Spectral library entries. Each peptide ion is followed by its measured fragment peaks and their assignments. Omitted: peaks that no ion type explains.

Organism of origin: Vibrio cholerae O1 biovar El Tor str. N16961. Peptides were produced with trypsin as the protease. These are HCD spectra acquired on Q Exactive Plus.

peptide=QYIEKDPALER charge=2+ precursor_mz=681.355
101.0708; 7 a(1)
102.0548; 2 immonium E
136.0751; 10 immonium Y
175.1183; 16 y(1)
225.1219; 7 internal IE-H2O
243.1321; 2 internal IE
244.1282; 3 internal KD
264.1326; 18 a(2)
274.1170; 16 b(2)-H2O
292.1274; 14 b(2)
355.1606; 3 internal EKD-H2O
373.1702; 3 internal EKD
387.2000; 6 b(3)-H2O
388.1855; 6 b(3)-NH3
405.2111; 7 b(3)
470.2456; 2 y(8)-H2O^2
486.2535; 3 internal IEKD
516.2455; 6 b(4)-H2O
535.7930; 1 y(9)^2
536.2948; 1 y(9)^2 isotope
568.3093; 1 y(5)-NH3
585.3329; 100 y(5)
617.3253; 3 y(10)^2
644.3310; 3 b(5)-H2O
645.3247; 1 b(5)-NH3
672.3480; 17 precursor-H2O^2
672.8456; 26 precursor-NH3^2
700.3594; 21 y(6)
759.3572; 7 b(6)-H2O
760.3488; 14 b(6)-NH3
777.3710; 3 b(6)
828.4568; 17 y(7)
957.4946; 27 y(8)
1070.5795; 23 y(9)
Est. probability: 0.99

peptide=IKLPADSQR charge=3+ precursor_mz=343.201
175.1178; 98 y(1)
242.1850; 34 b(2)
355.2685; 23 b(3)
390.2075; 88 y(3)
505.2339; 84 y(4)
576.2719; 35 y(5)
673.3224; 100 y(6)
Est. probability: 0.99

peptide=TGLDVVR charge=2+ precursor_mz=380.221
112.0867; 2 immonium R-NH3
131.0810; 21 a(2)
143.1173; 12 internal GL-CO
158.0917; 4 y(1)-NH3
159.0757; 28 b(2)
171.1121; 4 internal GL
175.1182; 35 y(1)
187.1075; 1 internal DV-CO
201.1235; 2 internal LD-CO
215.1008; 2 internal DV
229.1171; 5 internal LD
254.1480; 1 b(3)-H2O
257.1601; 8 y(2)-NH3
274.1857; 9 y(2)
286.1382; 4 internal GLD
373.2542; 41 y(3)
385.2057; 2 internal GLDV
471.2543; 2 y(4)-NH3
488.2805; 100 y(4)
601.3636; 52 y(5)
658.3854; 73 y(6)
Est. probability: 0.99

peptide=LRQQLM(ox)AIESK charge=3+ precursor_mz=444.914
101.0708; 16 immonium Q
102.0547; 11 immonium E
129.1016; 64 y(1)-H2O
130.0857; 20 y(1)-NH3
147.1119; 32 y(1)
216.1331; 16 y(2)-H2O
234.1434; 70 y(2)
253.1646; 15 b(2)-NH3
263.6567; 14 b(4)^2
270.1901; 12 b(2)
332.1617; 10 internal LM(ox)A
345.1752; 40 y(3)-H2O
363.1856; 25 y(3)
398.2509; 18 b(3)
423.5815; 5 precursor-CH4SO^3
476.2682; 20 y(4)
498.3124; 20 a(4)
509.2779; 5 b(4)-NH3
526.3071; 100 b(4)
547.3073; 68 y(5)
611.3904; 22 a(5)
622.3637; 12 b(5)-NH3
630.3424; 40 y(6)-CH4SO
639.3910; 35 b(5)
694.3323; 74 y(6)
857.4561; 6 b(7)
Est. probability: 0.99